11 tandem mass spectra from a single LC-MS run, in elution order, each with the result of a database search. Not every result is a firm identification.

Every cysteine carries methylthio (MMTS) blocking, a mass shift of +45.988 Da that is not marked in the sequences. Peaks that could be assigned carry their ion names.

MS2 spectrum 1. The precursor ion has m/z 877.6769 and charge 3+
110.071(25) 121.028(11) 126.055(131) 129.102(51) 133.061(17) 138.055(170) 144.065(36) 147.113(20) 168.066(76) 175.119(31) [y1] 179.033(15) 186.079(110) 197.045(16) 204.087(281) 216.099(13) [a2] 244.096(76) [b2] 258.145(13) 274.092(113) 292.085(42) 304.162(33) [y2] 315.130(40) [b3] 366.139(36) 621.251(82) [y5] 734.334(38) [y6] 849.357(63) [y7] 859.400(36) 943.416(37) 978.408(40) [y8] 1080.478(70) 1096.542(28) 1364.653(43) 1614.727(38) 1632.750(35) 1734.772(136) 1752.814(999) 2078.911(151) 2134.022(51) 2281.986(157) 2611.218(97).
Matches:
- DQAAEASVDENM(+15.99)SSDSEDISDDER - probable
Calculated mass: 2630.0046 Da; Matched intensity: 12%; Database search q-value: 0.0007; Stretches of unproven order: D1-Q2, A4-S16, S20-D22

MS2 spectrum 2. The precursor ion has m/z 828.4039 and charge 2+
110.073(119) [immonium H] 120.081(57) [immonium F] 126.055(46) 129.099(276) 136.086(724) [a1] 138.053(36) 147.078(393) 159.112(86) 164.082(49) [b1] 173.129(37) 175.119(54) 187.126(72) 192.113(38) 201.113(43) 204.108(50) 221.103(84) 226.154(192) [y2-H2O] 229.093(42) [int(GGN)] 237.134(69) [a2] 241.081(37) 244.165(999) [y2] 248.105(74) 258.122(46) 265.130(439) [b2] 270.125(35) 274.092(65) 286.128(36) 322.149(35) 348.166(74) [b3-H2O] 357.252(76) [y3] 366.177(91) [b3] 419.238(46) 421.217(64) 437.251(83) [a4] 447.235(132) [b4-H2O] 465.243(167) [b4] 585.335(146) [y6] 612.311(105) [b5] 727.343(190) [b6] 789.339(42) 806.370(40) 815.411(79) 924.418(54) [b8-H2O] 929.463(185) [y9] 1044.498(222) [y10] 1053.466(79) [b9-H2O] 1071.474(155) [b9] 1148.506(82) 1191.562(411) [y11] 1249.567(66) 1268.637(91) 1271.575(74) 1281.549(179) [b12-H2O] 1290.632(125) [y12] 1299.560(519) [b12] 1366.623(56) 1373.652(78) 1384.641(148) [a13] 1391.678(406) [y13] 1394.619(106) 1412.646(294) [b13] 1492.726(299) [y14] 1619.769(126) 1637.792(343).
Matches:
- (+26.02)-HTTVFDNTEGGNIPK - likely

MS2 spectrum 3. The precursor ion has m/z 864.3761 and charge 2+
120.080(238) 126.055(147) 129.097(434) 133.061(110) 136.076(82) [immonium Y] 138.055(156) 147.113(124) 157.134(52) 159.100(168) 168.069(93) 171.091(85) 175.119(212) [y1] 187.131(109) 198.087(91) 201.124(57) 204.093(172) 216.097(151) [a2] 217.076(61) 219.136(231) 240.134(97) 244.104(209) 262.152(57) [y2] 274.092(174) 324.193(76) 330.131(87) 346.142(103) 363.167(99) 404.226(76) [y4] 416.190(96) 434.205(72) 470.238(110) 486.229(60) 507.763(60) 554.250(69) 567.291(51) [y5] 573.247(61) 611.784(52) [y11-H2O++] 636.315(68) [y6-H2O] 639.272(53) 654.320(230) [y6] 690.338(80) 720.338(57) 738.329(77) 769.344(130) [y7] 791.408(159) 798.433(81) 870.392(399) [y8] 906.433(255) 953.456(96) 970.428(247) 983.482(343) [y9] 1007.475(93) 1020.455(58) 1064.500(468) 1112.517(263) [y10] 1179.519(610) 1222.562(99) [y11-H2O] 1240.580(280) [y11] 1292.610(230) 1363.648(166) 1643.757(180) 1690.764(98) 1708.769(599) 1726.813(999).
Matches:
- DQNEQELTDSYAASR with an M+1 precursor - possible
- DQN(+0.98)EQELTDSYAASR - unlikely
- DQ(+0.98)NEQELTDSYAASR - unlikely
Either deamidation, or the instrument picked a heavier isotope.

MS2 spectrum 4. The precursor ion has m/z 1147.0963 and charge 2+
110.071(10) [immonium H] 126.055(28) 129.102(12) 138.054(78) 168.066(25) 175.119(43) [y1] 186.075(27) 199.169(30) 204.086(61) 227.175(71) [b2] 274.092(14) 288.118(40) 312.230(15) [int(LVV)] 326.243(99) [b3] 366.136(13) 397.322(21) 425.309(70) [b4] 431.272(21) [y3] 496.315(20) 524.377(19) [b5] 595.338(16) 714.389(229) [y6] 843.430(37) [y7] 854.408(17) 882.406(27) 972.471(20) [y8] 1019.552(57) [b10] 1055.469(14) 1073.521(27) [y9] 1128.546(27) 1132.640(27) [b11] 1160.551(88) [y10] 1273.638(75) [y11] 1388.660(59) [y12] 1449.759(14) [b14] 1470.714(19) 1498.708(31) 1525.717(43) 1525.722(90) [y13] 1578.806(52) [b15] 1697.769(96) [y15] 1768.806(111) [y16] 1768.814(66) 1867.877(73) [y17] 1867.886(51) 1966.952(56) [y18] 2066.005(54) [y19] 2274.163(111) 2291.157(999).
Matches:
- LLVVVAGDHDISTEEPGEQKR with an M+1 precursor - confident
Calculated mass: 2291.1757 Da; Matched intensity: 46%; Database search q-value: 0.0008; Stretches of unproven order: G7-D8, P16-E18, Q19-K20

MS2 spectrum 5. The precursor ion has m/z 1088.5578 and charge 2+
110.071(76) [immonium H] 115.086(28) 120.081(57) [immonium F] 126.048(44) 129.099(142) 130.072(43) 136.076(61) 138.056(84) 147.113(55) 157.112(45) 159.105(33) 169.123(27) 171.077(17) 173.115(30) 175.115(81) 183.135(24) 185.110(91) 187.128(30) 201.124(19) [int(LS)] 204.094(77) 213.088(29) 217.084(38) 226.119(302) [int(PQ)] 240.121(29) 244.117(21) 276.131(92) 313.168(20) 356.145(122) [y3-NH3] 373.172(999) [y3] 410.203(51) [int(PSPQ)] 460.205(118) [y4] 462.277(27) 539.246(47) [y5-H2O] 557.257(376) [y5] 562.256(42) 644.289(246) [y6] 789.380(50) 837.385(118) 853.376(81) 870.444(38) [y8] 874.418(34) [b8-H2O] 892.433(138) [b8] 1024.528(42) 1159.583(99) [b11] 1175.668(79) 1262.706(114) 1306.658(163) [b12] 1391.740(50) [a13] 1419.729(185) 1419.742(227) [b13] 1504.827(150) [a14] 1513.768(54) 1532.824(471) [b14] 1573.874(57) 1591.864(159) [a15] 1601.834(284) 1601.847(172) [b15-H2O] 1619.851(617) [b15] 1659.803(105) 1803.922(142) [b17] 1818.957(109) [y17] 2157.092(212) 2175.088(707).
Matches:
- ELDGPSHRPAVFLLSPSPQE - probable
Calculated mass: 2175.0960 Da; Matched intensity: 60%; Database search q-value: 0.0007; Stretches of unproven order: E1-D3, G4-R8, P9-V11, P18-E20

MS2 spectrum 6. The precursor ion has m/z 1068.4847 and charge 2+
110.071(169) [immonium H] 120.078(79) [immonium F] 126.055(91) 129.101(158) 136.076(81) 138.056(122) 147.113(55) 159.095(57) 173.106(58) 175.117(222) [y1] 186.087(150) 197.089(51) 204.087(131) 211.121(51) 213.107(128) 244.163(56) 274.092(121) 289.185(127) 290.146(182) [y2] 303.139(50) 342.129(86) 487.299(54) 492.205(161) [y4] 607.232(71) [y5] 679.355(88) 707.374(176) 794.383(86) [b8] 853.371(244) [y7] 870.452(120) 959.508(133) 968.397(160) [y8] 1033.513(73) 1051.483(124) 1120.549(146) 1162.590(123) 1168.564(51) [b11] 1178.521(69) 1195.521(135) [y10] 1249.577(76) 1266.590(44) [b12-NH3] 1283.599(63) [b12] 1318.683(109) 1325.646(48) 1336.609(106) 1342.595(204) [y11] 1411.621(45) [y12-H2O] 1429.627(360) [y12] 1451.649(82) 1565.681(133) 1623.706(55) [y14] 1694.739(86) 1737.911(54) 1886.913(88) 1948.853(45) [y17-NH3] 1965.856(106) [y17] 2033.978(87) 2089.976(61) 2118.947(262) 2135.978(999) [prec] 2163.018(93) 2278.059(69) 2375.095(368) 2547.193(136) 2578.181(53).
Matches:
- GILNN(+0.98)GHSFQVDFVDSDDR - probable
- GILN(+0.98)NGHSFQVDFVDSDDR - unlikely
These differ only in where the modification sits.
Calculated mass: 2134.9556 Da; Matched intensity: 43%; Stretches of unproven order: G1-I2, L3-N5, G6-H7, Q10-V11, F13-V14, S16-D17

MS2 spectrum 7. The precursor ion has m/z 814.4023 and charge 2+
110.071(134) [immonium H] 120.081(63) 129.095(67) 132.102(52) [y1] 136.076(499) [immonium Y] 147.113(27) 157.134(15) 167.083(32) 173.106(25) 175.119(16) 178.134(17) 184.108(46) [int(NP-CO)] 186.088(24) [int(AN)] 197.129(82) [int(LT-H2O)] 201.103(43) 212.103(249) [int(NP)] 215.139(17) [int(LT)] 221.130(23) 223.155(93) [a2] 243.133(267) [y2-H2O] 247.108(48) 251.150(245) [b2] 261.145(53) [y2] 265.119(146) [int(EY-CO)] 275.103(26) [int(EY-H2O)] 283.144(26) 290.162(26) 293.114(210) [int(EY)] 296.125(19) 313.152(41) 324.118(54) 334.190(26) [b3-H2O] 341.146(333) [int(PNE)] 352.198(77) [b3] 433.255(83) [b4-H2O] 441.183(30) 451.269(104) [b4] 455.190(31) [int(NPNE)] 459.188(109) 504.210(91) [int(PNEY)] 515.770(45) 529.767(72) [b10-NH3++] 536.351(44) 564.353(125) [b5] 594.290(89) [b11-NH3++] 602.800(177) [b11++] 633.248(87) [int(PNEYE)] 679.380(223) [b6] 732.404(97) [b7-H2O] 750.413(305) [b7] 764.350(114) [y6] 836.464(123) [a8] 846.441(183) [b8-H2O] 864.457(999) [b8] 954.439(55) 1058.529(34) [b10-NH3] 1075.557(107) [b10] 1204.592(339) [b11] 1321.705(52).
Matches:
- HLTVLDANPNEYEL - confident
Calculated mass: 1626.7890 Da; Matched intensity: 87%; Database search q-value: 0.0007; Stretches of unproven order: H1-L2, P9-N10

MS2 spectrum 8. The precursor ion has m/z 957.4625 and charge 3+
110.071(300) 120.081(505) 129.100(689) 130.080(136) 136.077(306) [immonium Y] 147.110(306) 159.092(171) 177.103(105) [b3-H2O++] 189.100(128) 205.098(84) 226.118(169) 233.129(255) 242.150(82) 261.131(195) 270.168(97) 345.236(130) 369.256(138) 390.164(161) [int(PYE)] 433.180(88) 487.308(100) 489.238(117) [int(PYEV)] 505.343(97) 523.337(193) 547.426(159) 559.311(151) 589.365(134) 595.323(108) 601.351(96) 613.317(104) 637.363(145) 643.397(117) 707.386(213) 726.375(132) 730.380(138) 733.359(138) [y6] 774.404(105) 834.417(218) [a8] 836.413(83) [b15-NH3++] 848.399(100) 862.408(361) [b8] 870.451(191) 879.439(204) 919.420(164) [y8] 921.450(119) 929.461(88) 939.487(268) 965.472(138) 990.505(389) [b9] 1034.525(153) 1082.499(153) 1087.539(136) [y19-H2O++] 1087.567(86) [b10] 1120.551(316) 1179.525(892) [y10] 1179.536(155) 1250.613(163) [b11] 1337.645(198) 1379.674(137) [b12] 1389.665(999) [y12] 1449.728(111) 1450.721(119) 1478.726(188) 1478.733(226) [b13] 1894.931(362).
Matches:
- VRDSMSSVKPYEVPIPYADVVNPCR with an M+3 precursor - probable
Calculated mass: 2866.3816 Da; Matched intensity: 36%; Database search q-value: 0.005; Stretches of unproven order: V1-V8, P14-I15, P16-Y17, A18-D19, V20-R25

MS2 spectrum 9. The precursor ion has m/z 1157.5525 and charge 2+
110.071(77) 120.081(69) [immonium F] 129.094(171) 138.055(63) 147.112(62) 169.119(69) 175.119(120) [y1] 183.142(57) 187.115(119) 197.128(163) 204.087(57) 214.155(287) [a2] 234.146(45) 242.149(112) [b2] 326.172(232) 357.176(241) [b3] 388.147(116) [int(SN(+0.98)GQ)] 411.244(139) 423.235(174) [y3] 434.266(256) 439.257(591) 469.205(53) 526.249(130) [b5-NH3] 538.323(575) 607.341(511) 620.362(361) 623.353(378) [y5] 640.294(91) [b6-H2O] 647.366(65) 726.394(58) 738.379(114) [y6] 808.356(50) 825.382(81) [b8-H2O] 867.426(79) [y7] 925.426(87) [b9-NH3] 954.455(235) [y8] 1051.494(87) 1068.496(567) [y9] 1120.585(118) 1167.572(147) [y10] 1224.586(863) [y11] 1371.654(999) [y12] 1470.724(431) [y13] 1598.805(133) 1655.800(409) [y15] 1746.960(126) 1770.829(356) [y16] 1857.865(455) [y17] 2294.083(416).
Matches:
- QIDVSN(+0.98)GQVFGVNSEDSIFTR with an M+1 precursor - probable
Calculated mass: 2312.0921 Da; Matched intensity: 58%; Stretches of unproven order: Q1-I2, G7-Q8, S17-I18, F19-T20

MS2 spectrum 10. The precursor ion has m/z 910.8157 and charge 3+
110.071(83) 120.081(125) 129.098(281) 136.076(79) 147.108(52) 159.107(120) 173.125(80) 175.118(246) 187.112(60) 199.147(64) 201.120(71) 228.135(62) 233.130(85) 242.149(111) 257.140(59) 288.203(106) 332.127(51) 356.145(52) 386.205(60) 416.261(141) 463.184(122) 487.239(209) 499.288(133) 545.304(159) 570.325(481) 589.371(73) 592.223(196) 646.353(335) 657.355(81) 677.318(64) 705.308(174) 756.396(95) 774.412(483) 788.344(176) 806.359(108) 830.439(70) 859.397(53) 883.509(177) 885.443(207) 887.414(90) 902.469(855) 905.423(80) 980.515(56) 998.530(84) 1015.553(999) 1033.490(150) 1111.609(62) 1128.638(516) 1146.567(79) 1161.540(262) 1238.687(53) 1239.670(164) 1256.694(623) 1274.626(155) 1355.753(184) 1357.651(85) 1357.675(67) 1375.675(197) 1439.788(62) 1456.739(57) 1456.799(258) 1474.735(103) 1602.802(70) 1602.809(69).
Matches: no reliable match

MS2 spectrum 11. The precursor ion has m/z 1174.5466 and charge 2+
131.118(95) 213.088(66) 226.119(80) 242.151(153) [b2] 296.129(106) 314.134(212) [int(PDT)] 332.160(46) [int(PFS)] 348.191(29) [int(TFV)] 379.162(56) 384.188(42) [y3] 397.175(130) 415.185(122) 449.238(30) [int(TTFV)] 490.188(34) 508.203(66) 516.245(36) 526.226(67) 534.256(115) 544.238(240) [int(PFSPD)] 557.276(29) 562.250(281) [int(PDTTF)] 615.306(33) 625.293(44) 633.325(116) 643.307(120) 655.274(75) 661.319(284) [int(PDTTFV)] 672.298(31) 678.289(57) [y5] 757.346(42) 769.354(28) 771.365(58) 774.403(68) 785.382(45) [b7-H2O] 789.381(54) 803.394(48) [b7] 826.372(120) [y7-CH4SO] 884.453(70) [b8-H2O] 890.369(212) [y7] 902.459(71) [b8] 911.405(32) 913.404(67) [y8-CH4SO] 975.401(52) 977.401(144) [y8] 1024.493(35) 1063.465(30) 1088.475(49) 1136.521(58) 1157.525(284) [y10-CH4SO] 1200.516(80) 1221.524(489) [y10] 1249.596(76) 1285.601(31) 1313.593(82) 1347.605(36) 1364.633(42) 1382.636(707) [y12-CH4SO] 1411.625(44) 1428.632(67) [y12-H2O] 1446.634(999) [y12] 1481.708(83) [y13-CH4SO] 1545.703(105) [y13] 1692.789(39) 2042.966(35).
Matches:
- IQPDTTFVPQPFSPDM(+15.99)FHLD - probable
Calculated mass: 2347.0831 Da; Matched intensity: 67%; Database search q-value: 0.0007; Stretches of unproven order: I1-Q2, P3-F7, P9-Q10, P11-F12, P14-D15, M16-F17, H18-D20

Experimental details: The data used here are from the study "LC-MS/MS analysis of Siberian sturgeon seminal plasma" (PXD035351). The sample originates from Acipenser baerii. Seminal plasma by double centrifugation, 3 kDa concentration; TCEP reduction, MMTS alkylation, trypsin digestion, HLB desalting; Evosep One with C18 column, Orbitrap Exploris 480 DDA HCD, four MS1 ranges (350-600, 600-800, 800-1400, 350-1400 m/z). Experimental condition: material: seminal plasma; treatment: LH-RH injection. The proteins were cleaved with trypsin. MS/MS acquired on Orbitrap Exploris 480.